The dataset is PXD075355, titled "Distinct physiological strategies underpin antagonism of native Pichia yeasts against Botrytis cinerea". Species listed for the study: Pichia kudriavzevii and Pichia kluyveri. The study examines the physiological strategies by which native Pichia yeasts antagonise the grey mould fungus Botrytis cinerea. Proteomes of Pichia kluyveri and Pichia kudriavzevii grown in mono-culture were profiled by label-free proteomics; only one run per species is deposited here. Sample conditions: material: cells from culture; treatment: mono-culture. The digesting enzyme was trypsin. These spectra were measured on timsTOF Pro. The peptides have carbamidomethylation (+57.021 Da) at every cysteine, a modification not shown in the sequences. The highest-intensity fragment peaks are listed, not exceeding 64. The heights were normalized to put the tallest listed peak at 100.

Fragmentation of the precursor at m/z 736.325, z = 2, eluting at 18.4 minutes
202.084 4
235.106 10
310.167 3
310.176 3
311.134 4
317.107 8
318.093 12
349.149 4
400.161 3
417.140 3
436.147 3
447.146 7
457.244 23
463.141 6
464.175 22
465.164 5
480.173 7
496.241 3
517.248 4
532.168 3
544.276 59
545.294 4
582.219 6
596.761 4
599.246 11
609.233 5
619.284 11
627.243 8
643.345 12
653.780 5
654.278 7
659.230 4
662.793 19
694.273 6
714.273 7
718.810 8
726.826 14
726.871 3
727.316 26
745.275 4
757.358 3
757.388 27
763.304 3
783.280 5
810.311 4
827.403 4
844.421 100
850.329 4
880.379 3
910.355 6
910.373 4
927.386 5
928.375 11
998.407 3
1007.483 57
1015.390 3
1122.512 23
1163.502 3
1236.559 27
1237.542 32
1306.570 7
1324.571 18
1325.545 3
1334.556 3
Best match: FSNDYSNVSFYK isolated at M+1 - probable, 85% or something unlisted - unlikely, 15%
Calculated monoisotopic mass: 1469.6463 Da
Share of listed intensity explained: 69%
Neutral mass: 1470.635 Da (M+1 peak)
Order taken from the database: F1-S2, Y11-K12
Fragment annotation:
m/z 310.176: y2
m/z 457.244: y3
m/z 544.276: y4
m/z 643.345: y5
m/z 757.388: y6
m/z 844.421: y7
m/z 1007.483: y8
m/z 1122.512: y9
m/z 1236.559: y10
m/z 235.106: b2
m/z 349.149: b3
m/z 464.175: b4
m/z 627.243: b5
m/z 714.273: b6
m/z 927.386: b8
m/z 1306.570: y11-NH3
m/z 653.780: y11-NH3²⁺
m/z 609.233: b5-H2O
m/z 810.311: b7-H2O
m/z 910.355: b8-NH3
m/z 599.246: a5
m/z 726.826: parent-H2O²⁺
m/z 727.316: parent-NH3²⁺
m/z 202.084: SN internal
m/z 317.107: SND internal
m/z 480.173: SNDY internal
m/z 654.278: y11-NH3²⁺ M+1